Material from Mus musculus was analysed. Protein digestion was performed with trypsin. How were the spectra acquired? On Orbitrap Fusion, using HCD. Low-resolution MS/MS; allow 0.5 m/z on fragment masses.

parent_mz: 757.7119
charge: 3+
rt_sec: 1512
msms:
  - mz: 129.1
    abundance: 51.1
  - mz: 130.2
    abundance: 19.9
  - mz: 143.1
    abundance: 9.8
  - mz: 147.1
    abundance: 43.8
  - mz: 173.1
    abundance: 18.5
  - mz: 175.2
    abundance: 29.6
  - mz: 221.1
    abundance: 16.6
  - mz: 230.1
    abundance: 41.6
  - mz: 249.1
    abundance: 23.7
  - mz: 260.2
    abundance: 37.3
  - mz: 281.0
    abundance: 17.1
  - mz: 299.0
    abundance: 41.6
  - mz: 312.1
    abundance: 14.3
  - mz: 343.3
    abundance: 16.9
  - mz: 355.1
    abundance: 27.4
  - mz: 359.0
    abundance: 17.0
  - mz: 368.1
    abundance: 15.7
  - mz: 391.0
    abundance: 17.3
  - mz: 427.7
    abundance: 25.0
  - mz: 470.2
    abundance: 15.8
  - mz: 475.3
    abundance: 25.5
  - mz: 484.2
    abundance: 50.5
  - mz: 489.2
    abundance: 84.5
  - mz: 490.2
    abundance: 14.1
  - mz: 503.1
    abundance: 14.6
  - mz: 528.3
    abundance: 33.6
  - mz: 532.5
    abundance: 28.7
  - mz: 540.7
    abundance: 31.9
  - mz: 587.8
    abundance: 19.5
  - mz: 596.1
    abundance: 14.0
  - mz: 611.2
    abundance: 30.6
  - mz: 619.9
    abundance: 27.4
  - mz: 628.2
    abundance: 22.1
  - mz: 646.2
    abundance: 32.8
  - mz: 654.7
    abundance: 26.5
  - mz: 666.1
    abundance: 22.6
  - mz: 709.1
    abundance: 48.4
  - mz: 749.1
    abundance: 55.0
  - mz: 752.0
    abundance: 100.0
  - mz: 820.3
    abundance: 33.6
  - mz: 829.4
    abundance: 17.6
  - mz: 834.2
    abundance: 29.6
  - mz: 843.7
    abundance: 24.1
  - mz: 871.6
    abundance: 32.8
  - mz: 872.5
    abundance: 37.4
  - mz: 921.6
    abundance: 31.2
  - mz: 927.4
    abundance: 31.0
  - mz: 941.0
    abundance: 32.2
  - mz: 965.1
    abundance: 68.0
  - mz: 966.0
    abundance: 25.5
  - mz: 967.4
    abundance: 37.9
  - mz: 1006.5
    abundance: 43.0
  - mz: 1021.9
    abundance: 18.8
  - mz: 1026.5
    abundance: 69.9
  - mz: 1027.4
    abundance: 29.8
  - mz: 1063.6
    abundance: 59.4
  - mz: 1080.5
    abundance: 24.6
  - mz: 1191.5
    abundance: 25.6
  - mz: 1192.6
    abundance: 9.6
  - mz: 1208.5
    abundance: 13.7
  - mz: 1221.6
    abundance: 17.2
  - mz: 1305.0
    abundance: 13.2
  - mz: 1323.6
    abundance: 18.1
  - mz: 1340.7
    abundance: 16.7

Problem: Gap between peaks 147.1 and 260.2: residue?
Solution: Taking the difference yields 113.1, in agreement with leucine or isoleucine (L/I), residue mass 113.1.

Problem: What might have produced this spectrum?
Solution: EHQRDSTLLQDKYEHMLK
Reliability: 99%

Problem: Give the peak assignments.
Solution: precursor-H2O+++ at 752.0 | y8 at 1063.6 | y1-H2O at 129.1 | b8++ at 484.2 | y1 at 147.1 | b16++ at 1006.5 | b8 at 967.4 | b14++ at 872.5 | y2 at 260.2 | y6 at 820.3 | y4 at 528.3 | b15++ at 941.0 | b9++ at 540.7 | y8++ or b9-NH3++ at 532.5 | y9 at 1191.5 | b7++ at 427.7 | b9 at 1080.5 | b2-H2O at 249.1 | b5 at 666.1 | y9-NH3++ or y9-H2O++ at 587.8 | b11 at 1323.6 | b10 at 1208.5 | y9 13C at 1192.6

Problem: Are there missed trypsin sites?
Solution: 2 in total, after R4 and K12.

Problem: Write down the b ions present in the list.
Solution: b5, b7, b8, b9, b10, b11, b14, b15 and b16.

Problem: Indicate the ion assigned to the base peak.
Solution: m/z 752.0 is assigned as precursor-H2O+++, that is, the whole peptide after loss of water.